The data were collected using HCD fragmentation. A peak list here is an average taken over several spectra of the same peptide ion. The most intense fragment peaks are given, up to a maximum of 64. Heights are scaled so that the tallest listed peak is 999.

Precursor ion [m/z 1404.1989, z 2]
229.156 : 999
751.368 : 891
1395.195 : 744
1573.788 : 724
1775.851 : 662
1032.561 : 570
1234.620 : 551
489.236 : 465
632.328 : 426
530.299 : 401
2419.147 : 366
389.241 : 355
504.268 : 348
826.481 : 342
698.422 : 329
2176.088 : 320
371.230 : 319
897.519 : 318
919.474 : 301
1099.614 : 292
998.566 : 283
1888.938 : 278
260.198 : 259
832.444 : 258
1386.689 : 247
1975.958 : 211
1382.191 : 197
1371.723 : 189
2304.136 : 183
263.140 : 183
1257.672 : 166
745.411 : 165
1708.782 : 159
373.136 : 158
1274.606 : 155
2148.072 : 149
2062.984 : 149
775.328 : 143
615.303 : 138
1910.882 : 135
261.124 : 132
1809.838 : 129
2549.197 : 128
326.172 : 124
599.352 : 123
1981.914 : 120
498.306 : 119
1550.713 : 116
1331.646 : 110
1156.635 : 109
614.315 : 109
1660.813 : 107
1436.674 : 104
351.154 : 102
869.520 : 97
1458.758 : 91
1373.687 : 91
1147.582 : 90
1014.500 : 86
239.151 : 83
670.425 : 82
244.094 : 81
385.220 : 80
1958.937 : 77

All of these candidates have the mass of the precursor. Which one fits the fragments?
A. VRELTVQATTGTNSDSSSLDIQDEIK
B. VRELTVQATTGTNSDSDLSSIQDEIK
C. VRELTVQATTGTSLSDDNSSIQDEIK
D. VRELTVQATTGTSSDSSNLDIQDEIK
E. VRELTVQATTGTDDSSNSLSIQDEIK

(B)
Counting the matched b and y ions gives 32 for A, 38 for B, 29 for C, 25 for D and 29 for E.

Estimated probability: 99%
Identified fragments: b2-NH3 = 239.151, internal QD = 244.094, y2 = 260.198, y3-H2O = 371.230, internal QDE = 373.136, b3 = 385.220, y3 = 389.241, b4 = 498.306, y4 = 504.268, b5 = 599.352, y5-H2O = 614.315, y5-NH3 = 615.303, y5 = 632.328, a6 = 670.425, b6 = 698.422, y6 = 745.411, b7 = 826.481, y7 = 832.444, a8 = 869.520, b8 = 897.519, y8 = 919.474, b9 = 998.566, y9 = 1032.561, b10 = 1099.614, y10 = 1147.582, b11 = 1156.635, y11 = 1234.620, b12 = 1257.672, b24++ = 1274.606, y12-H2O = 1331.646, b13 = 1371.723, p-H2O++ = 1395.195, y13 = 1436.674, b14 = 1458.758, y14 = 1550.713, b15 = 1573.788, b16 = 1660.813, y16 = 1708.782, b17 = 1775.851, y17 = 1809.838, b18 = 1888.938, y18 = 1910.882, b19-NH3 = 1958.937, b19 = 1975.958, y19 = 1981.914, b20 = 2062.984, a21 = 2148.072, b21 = 2176.088, b22 = 2304.136, b23 = 2419.147